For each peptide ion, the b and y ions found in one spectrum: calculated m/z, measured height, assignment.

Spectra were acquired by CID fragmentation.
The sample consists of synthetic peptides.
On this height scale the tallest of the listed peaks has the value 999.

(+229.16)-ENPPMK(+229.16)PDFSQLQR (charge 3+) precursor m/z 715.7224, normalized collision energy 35
359.213 160 b1
416.262 10 y3
447.227 10 y7++
473.256 280 b2
544.320 20 y4
570.308 50 b3
578.333 410 b6++
626.860 30 b7++
631.352 40 y5
667.361 20 b4
674.383 70 y9++
684.373 999 b8++
757.908 60 b9++
778.421 659 y6
788.429 120 y11++
798.402 60 b5
801.424 80 b10++
836.956 380 y12++
865.453 170 b11++
893.977 140 y13++
921.995 120 b12++
986.024 310 b13++
990.500 250 y8
1155.660 10 b6
1575.851 10 y11

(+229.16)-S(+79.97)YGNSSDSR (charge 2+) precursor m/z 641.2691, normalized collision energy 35
262.151 999 y2
377.178 20 y3
397.169 100 b1
443.188 10 y8++
464.210 60 y4
551.242 80 y5
560.232 90 b2
617.253 60 b3
665.285 30 y6
722.306 90 y7
731.296 50 b4
818.328 30 b5
885.370 200 y8
905.360 50 b6
1020.387 689 b7
1107.419 10 b8

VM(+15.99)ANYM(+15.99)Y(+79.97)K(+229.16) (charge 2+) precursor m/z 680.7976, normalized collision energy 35
247.111 190 b2
318.148 140 b3
376.276 330 y1
432.191 210 b4
465.206 190 y4++
522.227 90 y5++
557.746 999 y6++
595.254 230 b5
619.305 430 y2
631.263 440 y7++
742.290 60 b6
766.341 719 y3
929.404 629 y4
985.320 100 b7
1043.447 330 y5
1114.484 609 y6